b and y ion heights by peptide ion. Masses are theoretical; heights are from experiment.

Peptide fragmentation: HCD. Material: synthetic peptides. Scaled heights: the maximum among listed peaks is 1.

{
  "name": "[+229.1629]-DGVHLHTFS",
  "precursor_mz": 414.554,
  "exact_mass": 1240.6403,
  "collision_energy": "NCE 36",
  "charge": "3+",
  "ms2": {"106.05": [0.24, "y1"], "253.12": [0.14, "y2"], "319.68": [0.90, "b4 2+"], "345.20": [0.23, "b1"], "376.22": [0.17, "b5 2+"], "402.22": [0.55, "b2"], "444.75": [0.35, "b6 2+"], "491.22": [0.02, "y4"], "495.27": [0.06, "b7 2+"], "501.29": [0.95, "b3"], "638.35": [1.00, "b4"], "751.43": [0.63, "b5"]}
}

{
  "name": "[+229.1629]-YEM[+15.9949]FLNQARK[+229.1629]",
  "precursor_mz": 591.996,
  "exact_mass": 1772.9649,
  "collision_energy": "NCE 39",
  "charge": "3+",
  "ms2": {"266.69": [0.04, "y2 2+"], "302.21": [0.09, "y3 2+"], "366.24": [0.30, "y4 2+"], "376.28": [1.00, "y1"], "393.23": [0.63, "b1"], "423.26": [0.09, "y5 2+"], "479.80": [0.12, "y6 2+"], "522.28": [0.60, "b2"], "553.34": [0.32, "y7 2+"], "603.41": [0.04, "y3"], "669.31": [0.19, "b3"], "731.47": [0.02, "y4"], "816.38": [0.12, "b4"], "845.52": [0.07, "y5"], "929.46": [0.04, "b5"], "958.60": [0.05, "y6"], "1043.51": [0.02, "b6"], "1105.67": [0.02, "y7"], "1398.70": [0.09, "b9"]}
}

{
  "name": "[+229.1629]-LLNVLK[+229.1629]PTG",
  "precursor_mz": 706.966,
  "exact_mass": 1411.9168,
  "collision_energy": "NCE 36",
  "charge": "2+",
  "ms2": {"274.14": [0.05, "y3"], "343.25": [0.26, "b1"], "456.34": [0.15, "b2"], "570.40": [1.00, "b6 2+"], "618.93": [0.02, "b7 2+"], "631.40": [0.14, "y4"], "669.45": [0.27, "b4"], "744.48": [0.13, "y5"], "782.53": [0.16, "b5"], "843.55": [0.05, "y6"], "957.59": [0.09, "y7"], "1070.68": [0.11, "y8"], "1139.79": [0.02, "b6"]}
}

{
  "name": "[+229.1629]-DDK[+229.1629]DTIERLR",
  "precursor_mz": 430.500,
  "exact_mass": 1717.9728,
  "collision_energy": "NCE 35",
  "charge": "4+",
  "ms2": {"175.12": [0.22, "y1"], "222.66": [0.17, "y3 2+"], "288.20": [0.08, "y2"], "345.20": [0.11, "b1"], "394.24": [0.81, "y6 2+"], "409.24": [0.19, "b3 2+"], "420.59": [0.11, "y8 3+"], "458.93": [0.14, "y9 3+"], "460.22": [0.14, "b2"], "466.76": [1.00, "b4 2+"], "477.93": [0.11, "b8 3+"], "515.63": [0.14, "b9 3+"], "517.28": [0.31, "b5 2+"], "573.35": [0.03, "y4"], "573.82": [0.06, "b6 2+"], "638.35": [0.06, "b7 2+"]}
}

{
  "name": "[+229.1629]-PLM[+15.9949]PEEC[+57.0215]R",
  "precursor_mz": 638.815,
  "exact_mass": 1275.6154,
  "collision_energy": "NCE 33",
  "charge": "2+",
  "ms2": {"175.12": [0.31, "y1"], "327.22": [0.01, "b1"], "335.15": [1.00, "y2"], "440.31": [0.27, "b2"], "464.19": [0.28, "y3"], "587.34": [0.33, "b3"], "690.29": [0.27, "y5"], "813.44": [0.09, "b5"], "837.32": [0.04, "y6"], "942.48": [0.17, "b6"], "950.41": [0.02, "y7"], "1102.51": [0.04, "b7"]}
}